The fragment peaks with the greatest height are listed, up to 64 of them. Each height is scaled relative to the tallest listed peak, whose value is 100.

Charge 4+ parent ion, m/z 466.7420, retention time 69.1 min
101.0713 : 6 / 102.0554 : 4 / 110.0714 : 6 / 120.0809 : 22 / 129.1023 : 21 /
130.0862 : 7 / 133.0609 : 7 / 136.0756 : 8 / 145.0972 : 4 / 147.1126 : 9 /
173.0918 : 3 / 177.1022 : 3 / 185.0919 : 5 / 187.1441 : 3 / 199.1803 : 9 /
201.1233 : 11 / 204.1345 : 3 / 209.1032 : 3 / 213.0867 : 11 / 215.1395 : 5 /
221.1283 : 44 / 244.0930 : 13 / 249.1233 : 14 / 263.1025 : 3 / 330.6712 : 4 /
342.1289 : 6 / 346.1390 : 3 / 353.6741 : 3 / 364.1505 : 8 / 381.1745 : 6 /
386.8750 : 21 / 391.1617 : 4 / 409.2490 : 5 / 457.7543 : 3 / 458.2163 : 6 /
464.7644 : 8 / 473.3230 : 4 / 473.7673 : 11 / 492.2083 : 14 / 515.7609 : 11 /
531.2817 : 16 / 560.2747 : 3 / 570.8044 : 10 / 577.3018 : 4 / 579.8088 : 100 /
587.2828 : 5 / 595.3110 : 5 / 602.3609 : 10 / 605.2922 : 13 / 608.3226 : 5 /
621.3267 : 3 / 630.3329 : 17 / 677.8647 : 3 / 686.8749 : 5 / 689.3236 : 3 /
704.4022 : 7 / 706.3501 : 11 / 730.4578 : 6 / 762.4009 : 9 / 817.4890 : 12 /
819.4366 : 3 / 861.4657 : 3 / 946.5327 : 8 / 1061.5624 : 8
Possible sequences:
#1 TFDQLTPDESKERLGK [near certain, 99%]
Modifications: none | Elemental formula: C80H130N22O29 | Monoisotopic mass: 1862.9374 Da | Mass error: +0.8 ppm | Organism: Homo sapiens | Measured neutral mass: 1862.939 Da
Peaks accounted for: 147.1126 is y1, 204.1345 is y2, 473.3230 is y4, 602.3609 is y5, 730.4578 is y6, 817.4890 is y7, 409.2490 is y7²⁺, 946.5327 is y8, 473.7673 is y8²⁺, 1061.5624 is y9, 531.2817 is y9²⁺, 579.8088 is y10²⁺, 386.8750 is y10³⁺, 630.3329 is y11²⁺, 686.8749 is y12²⁺, 249.1233 is b2, 364.1505 is b3, 492.2083 is b4, 605.2922 is b5, 129.1023 is y1-H2O, 130.0862 is y1-NH3, 464.7644 is y8-H2O²⁺, 570.8044 is y10-H2O²⁺, 621.3267 is y11-H2O²⁺, 677.8647 is y12-H2O²⁺, 346.1390 is b3-H2O, 587.2828 is b5-H2O, 221.1283 is a2, 577.3018 is a5, 185.0919 is internal PD-CO, 187.1441 is internal LT-CO, 213.0867 is internal PD, 215.1395 is internal LT, 244.0930 is internal DQ, 263.1025 is internal FD, 342.1289 is internal PDE, 391.1617 is internal FDQ, 101.0713 is imm Q, 102.0554 is imm E, 120.0809 is imm F

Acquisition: The sample derives from Homo sapiens. The protease here was trypsin. Note that fragmentation was by HCD.